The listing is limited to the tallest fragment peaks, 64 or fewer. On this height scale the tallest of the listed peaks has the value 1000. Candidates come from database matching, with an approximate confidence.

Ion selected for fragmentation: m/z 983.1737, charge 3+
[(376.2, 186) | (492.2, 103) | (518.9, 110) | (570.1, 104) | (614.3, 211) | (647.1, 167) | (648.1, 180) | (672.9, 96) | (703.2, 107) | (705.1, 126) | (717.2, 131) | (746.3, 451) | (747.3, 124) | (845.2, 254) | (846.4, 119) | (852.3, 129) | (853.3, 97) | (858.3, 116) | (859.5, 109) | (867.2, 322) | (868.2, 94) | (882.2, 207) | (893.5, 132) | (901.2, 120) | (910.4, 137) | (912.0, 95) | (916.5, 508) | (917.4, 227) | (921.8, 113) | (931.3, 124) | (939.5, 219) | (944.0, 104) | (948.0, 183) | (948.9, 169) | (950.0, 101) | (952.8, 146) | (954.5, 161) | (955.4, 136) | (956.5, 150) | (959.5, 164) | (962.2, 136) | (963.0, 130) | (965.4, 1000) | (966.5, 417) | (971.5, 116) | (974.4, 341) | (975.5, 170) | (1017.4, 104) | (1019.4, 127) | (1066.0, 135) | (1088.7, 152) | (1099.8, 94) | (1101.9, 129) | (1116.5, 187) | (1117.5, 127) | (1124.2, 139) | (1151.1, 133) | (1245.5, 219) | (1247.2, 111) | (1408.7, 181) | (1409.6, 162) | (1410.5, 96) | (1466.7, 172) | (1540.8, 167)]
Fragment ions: 647.1 = y6 | 746.3 = y7 | 845.2 = y8 | 1116.5 = y11 | 852.3 = y17^2+ | 492.2 = b2 | 717.2 = b5 | 974.4 = b8 | 1245.5 = b11 | 1408.7 = b12 | 867.2 = b16^2+ | 916.5 = b17^2+ | 1151.1 = b22^2+ | 747.3 = y7 isotope | 975.5 = b8 isotope | 1117.5 = y11 isotope | 1409.6 = b12 isotope
Matches: {"[TMT6plex]-DFPGAAGEISAYGPGLVSIAVVQDGDGR": "90%"}
PTMs: a TMT 6/10/11-plex tag on the N-terminus | Bond coverage: 10 of 27 | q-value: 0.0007 | Protein's organism: Homo sapiens | Order not shown by the fragments: D1-F2, P3-A5, A6-E8, I9-A11, G13-L16, S18-A20, Q23-R28

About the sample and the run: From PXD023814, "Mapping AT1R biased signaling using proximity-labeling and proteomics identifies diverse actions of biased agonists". organism=Homo sapiens. The enzyme used for digestion was trypsin. Fragmentation | CID. Low-resolution MS/MS; allow 0.5 m/z on fragment masses.